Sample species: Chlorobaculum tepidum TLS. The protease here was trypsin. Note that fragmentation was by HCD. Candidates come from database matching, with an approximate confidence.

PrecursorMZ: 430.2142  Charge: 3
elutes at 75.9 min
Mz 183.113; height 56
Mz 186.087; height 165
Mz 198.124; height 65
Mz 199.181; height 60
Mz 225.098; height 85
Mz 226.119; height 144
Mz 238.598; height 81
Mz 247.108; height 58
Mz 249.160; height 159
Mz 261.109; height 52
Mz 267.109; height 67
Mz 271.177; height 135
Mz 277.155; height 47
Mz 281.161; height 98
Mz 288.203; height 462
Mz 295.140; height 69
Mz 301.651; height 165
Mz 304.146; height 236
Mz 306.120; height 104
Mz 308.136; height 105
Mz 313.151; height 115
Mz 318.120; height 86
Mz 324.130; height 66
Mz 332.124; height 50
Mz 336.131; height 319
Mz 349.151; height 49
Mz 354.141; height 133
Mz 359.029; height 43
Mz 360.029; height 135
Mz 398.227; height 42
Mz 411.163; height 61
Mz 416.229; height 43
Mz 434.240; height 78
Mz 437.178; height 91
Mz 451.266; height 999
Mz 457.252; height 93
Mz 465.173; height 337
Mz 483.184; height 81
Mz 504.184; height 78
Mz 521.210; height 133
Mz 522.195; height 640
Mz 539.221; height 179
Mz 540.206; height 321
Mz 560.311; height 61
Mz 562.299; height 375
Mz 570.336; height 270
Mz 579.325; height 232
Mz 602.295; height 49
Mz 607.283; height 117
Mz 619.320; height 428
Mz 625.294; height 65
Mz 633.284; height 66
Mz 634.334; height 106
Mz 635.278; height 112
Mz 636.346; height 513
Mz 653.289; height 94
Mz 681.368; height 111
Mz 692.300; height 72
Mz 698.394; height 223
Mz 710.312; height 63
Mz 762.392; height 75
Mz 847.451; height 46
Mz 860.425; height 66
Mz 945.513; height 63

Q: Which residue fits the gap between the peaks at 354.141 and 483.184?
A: Delta = 129.043; match: glutamate (E) (residue mass 129.043).

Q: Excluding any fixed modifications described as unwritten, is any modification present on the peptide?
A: No, none to report.

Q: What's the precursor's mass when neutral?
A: 1287.621 Da, which is the difference m/z − 1.00728 multiplied by 3.

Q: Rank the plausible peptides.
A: ESHEGIGQYIR
Confidence in the match: secure

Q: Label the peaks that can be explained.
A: 186.087 int GQ | 225.098 int SH | 249.160 int YI-CO | 267.109 int HE | 271.177 y2-NH3 | 277.155 int YI | 288.203 y2 | 306.120 int HEG-H2O | 324.130 int HEG | 336.131 b3-H2O | 349.151 int GQY | 354.141 b3 | 411.163 int SHEG | 434.240 y3-NH3 | 451.266 y3 | 465.173 b4-H2O | 483.184 b4 | 522.195 b5-H2O | 540.206 b5 | 562.299 y4-NH3 | 579.325 y4 | 619.320 y5-NH3 | 625.294 a6 | 635.278 b6-H2O | 636.346 y5 | 653.289 b6 | 692.300 b7-H2O | 710.312 b7